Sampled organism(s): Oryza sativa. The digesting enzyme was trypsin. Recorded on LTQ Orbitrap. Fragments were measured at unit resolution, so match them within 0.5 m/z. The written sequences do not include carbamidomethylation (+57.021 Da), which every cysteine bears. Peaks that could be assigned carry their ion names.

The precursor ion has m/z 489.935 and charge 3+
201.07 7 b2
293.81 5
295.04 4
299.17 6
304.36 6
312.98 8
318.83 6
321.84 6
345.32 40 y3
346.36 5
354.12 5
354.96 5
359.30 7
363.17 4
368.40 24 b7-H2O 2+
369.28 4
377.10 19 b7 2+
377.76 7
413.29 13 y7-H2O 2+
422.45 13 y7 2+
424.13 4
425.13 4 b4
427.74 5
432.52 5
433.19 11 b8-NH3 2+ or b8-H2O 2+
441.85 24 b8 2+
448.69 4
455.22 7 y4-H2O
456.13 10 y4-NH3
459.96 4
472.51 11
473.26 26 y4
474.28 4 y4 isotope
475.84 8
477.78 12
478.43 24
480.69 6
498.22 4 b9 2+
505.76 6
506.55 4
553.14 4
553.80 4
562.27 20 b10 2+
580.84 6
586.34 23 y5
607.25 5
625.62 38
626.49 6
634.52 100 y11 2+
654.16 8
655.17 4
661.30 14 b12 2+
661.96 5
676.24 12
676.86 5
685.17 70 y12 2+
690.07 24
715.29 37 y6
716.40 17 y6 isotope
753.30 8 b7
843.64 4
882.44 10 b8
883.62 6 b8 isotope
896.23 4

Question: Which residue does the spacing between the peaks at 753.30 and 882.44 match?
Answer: The gap comes to 129.14. The residue that fits is glutamate (E), residue mass 129.04.

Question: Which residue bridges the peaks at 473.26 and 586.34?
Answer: A difference of 113.08 is observed; it matches leucine or isoleucine (L/I), residue mass 113.08.

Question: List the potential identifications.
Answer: VTSHSLQELQPTK
Estimated confidence: very strong, 99%
Runners-up: nothing close

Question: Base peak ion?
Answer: The peak at m/z 634.52 is assigned to y11 2+, which represents the last 11 residues (SHSLQELQPTK), charge 2+.

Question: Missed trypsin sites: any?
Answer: It has none.